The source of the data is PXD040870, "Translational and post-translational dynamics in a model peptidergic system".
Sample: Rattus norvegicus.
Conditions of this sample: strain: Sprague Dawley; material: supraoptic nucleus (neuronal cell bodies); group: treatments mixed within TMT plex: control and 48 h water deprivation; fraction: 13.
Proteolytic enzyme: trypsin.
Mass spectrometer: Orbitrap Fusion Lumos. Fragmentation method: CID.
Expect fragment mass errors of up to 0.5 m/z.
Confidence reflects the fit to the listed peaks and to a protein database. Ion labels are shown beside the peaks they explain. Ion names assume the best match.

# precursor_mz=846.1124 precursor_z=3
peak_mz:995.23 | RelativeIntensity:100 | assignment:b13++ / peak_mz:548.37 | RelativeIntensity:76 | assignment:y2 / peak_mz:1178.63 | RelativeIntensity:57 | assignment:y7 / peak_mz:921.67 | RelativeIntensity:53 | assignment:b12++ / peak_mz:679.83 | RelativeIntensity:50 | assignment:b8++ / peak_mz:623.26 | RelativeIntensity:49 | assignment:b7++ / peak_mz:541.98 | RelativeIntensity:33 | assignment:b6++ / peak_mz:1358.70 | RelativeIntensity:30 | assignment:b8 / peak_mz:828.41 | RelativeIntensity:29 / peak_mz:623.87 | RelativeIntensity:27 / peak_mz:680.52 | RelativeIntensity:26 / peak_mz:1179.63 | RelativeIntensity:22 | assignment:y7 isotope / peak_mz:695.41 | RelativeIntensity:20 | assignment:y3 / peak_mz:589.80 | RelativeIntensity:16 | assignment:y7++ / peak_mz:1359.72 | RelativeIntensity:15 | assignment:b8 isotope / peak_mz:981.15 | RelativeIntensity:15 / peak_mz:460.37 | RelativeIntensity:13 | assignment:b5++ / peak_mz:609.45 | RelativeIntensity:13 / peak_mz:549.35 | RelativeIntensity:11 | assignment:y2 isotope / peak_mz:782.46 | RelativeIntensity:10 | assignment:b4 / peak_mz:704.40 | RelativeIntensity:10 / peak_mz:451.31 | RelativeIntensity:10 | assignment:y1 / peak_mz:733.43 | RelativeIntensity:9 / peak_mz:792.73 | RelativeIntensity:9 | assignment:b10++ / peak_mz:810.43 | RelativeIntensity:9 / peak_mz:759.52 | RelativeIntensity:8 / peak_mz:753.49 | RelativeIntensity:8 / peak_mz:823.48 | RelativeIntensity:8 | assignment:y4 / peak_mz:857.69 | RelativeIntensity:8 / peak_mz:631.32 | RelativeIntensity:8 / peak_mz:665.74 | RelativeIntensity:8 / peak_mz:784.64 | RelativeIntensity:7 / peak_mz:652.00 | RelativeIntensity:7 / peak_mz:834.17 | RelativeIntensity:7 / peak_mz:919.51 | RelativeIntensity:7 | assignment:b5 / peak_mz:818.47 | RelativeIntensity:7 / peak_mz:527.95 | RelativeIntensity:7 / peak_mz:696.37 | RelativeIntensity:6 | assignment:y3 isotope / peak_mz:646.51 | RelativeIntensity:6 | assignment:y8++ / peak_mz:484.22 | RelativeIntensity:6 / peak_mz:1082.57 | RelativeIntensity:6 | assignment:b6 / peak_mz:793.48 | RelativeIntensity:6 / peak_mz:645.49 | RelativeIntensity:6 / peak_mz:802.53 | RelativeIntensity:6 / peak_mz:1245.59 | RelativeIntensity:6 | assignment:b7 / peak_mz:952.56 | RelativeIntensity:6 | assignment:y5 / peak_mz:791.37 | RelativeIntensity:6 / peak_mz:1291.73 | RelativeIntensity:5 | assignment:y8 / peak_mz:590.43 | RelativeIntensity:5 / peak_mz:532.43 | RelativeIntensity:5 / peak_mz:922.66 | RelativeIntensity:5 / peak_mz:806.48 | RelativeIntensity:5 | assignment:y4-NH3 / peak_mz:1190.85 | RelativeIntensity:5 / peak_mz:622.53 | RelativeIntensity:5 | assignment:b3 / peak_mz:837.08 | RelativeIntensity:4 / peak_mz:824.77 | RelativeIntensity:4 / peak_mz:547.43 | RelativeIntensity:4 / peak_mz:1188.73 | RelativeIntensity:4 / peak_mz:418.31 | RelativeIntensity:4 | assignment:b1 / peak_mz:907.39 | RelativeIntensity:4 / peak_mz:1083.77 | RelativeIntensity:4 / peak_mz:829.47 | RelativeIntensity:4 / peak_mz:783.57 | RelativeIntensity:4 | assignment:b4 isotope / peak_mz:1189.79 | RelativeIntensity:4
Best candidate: (tmtpro)-LGFC(cam)HYYLPEEQFPK(tmtpro)
Match probability: 99%
Mods: a TMTpro tag on the N-terminus, carbamidomethylation on C4 and a TMTpro tag on K15; Monoisotopic mass: 2535.3117 Da; Matched intensity: 68%; Protein: Sodium/potassium-transporting ATPase subunit alpha-3 (Atp1a3, P06687); Neutral mass: 2535.315 Da; Cleavage: one end was not made by the enzyme